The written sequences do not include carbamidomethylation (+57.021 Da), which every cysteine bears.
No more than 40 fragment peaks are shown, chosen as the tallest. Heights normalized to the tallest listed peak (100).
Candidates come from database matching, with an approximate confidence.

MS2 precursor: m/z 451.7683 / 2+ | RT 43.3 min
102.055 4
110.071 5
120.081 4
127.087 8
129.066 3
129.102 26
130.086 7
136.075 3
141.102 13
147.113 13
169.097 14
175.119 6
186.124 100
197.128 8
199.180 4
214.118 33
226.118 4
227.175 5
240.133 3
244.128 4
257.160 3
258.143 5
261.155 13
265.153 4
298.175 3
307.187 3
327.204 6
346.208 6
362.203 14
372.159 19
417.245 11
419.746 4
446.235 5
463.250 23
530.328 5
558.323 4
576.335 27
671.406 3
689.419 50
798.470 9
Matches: {"NVILTTNK": "99%"}
Formula: C39H71N11O13; Calculated mass: 901.5233 Da; Error: -1.4 ppm; Matched intensity: 68%; Residues the ladder does not order: N1-V2
Assigned peaks: 129.102 = y(1)-H2O, 130.086 = y(1)-NH3, 147.113 = y(1), 186.124 = a(2), 199.180 = int. IL-CO, 214.118 = b(2), 227.175 = int. IL, 244.128 = y(2)-NH3, 261.155 = y(2), 327.204 = b(3), 362.203 = y(3), 463.250 = y(4), 558.323 = y(5)-H2O, 576.335 = y(5), 671.406 = y(6)-H2O, 689.419 = y(6)

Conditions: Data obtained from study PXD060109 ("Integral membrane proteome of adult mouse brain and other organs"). Sample organism: Mus musculus. Membrane preparations extracted with 100 mM Na2CO3 pH 11, pellets solubilized in ComplexioLyte91, short SDS-PAGE, in-gel tryptic digestion; nanoLC C18 reversed-phase, LTQ Orbitrap XL (also Q Exactive HF-X), label-free quantification. Sample details: genotype: wild type; material: spleen; extract: integral membrane fraction (carbonate-extracted); time: adult. Proteolysis: trypsin.